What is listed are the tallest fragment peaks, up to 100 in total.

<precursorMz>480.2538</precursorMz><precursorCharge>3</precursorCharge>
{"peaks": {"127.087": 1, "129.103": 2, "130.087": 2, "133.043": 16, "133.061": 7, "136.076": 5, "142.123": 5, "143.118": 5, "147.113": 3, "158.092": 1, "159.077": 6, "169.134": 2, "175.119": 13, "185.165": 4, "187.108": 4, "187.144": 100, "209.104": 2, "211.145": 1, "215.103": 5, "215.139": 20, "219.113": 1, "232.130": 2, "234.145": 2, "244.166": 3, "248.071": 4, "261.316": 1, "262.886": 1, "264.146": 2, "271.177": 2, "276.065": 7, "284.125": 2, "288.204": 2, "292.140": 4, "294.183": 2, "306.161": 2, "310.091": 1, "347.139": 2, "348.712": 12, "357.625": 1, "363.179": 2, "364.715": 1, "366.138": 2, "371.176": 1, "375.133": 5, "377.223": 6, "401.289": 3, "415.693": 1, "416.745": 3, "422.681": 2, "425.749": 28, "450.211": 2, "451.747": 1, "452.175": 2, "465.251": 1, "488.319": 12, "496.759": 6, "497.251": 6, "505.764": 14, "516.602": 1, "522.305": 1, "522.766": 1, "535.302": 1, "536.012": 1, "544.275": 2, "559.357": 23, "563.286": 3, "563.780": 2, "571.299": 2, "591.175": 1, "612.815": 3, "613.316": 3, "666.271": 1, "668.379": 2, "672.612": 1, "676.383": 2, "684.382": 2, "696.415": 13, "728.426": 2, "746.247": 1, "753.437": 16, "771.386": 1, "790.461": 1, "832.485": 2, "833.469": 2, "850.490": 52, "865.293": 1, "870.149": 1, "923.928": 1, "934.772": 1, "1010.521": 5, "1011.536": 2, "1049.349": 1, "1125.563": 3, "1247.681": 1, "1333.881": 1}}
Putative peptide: TLVDC[Carbamidomethyl]PGHASLIR (very high)
Modified residues: carbamidomethylation on C5
Elemental formula: C61H103N19O19S
Monoisotopic mass: 1437.7398 Da
Precursor error: -0.2 ppm
Backbone bonds with an ion: 10 of 12
Protein: Selenocysteine-specific elongation factor (EEFSEC, P57772)
Location: 89-101
Observed mass: 1437.740 Da
Order not fixed by the main ion series: T1-L2, V3-D4
Explained peaks:
175.119 → y1
288.204 → y2
401.289 → y3
488.319 → y4
559.357 → y5
696.415 → y6
348.712 → y6(2+)
753.437 → y7
377.223 → y7(2+)
850.490 → y8
425.749 → y8(2+)
1010.521 → y9
505.764 → y9(2+)
612.815 → y11(2+)
215.139 → b2
158.092 → y1-17
271.177 → y2-17
832.485 → y8-18
833.469 → y8-17
416.745 → y8-18(2+)
496.759 → y9-18(2+)
497.251 → y9-17(2+)
187.144 → a2
159.077 → internal AS
187.108 → internal VD-28
209.104 → internal HA
215.103 → internal VD
248.071 → internal DC[Carbamidomethyl]-28
276.065 → internal DC[Carbamidomethyl]
292.140 → internal PGH
363.179 → internal PGHA
375.133 → internal VDC[Carbamidomethyl]
450.211 → internal PGHAS
452.175 → internal C[Carbamidomethyl]PGH
133.043 → imm(C(cam))
613.316 → y11(2+)+i

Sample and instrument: Sample: Homo sapiens. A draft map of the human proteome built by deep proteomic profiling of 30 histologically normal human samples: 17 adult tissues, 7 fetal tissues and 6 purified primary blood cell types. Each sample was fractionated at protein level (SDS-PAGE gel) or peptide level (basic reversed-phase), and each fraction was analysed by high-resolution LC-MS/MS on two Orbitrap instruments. Recorded for this sample: clinical group: histologically normal; time: adult; material: monocytes; extract: basic reversed-phase peptide fractionation; method: basic reversed-phase fractionation, LTQ Orbitrap Elite; fraction: 10. The fragmentation method was HCD.